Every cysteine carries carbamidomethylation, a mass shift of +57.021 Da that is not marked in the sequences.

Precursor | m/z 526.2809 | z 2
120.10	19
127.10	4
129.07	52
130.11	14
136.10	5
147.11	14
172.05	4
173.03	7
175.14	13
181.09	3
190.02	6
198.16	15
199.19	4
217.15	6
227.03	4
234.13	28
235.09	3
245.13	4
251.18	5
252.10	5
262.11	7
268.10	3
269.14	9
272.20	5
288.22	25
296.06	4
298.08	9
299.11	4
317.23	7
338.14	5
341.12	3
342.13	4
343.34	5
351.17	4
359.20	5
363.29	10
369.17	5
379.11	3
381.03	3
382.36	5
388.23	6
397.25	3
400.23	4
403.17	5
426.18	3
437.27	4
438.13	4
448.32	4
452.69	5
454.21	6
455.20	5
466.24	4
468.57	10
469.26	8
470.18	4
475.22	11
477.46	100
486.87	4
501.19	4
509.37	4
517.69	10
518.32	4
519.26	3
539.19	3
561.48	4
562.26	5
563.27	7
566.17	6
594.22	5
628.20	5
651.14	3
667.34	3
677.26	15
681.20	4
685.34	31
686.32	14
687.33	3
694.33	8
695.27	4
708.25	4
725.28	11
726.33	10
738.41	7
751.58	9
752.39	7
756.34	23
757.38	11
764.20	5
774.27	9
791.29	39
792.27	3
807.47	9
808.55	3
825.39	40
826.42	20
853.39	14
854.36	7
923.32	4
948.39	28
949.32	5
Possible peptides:
- KS(+79.97)APISAGIK [99%]
Mods: phosphorylation on S2
Chemical formula: C43H79N12O16P
Theoretical neutral mass: 1050.5475 Da
Stretches of unproven order: P4-I5, G8-I9
Ion assignments: y1 147.11, y3 317.23, y4 388.23, y5 475.22, y7 685.34, y8 756.34, y9 923.32, b2 296.06, y1-18 129.07, y7-18 667.34, y8-18 738.41, y9-98 825.39, b2-98 198.16, b3-98 269.14, b6-98 566.17, b8-98 694.33, b8-18 774.27, b9-98 807.47, a2 268.10, parent-98^2 477.46, y7 M+1 686.32, b8-98 M+1 695.27, y8 M+1 757.38, b9-98 M+1 808.55, y9-98 M+1 826.42

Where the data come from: Sample: Plasmodium berghei anka. Conditions of this sample: strain: ANKA. Fragment tolerance: 0.5 m/z.